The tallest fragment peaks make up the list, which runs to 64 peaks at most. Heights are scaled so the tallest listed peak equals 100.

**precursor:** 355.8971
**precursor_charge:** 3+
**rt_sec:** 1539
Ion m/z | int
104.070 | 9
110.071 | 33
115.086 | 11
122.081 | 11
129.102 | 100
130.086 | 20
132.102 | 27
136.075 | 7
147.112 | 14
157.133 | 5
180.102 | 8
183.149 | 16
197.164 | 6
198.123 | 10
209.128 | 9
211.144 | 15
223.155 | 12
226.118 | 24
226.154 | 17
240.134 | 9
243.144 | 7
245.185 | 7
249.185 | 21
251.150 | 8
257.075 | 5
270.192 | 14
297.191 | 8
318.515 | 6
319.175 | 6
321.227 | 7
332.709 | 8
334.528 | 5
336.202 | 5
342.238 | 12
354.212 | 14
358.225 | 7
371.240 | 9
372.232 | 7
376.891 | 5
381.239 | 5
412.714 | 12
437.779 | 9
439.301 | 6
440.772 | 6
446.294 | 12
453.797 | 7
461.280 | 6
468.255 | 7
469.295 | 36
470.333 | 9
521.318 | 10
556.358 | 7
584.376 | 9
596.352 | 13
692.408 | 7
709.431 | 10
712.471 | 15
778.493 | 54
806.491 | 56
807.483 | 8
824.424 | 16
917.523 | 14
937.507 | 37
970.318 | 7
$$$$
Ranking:
1. KPQKNKPLL 99%
Modifications: none | Chemical formula: C49H88N14O12 | Calculated monoisotopic mass: 1064.6706 Da | Share of listed intensity explained: 19% | Cleavages seen: 8 of 8 | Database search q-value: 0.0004 | Protein's organism: Homo sapiens
Peaks accounted for: y1 (132.10); b2-NH3 (209.13); b2 (226.15); y2 (245.19); b3-H2O (336.20); y3 (342.24); b3 (354.21); y8++ (469.30); y4 (470.33); y5 (584.38); b5 (596.35); y6 (712.47)

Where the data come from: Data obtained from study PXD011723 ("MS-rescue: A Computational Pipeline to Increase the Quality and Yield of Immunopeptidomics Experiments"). The specimen is from Homo sapiens. Immunopeptidomics of the Jurkat T-cell leukemia line, in which HLA class I peptides were isolated after cell lysis with different detergents at concentrations above or below their critical micelle concentration. The data serve to test a computational pipeline that refines peptide-spectrum assignment using the HLA allele binding specificities of the cell line. Enzyme: none (no digestion step). MS instrument: Orbitrap Fusion Lumos.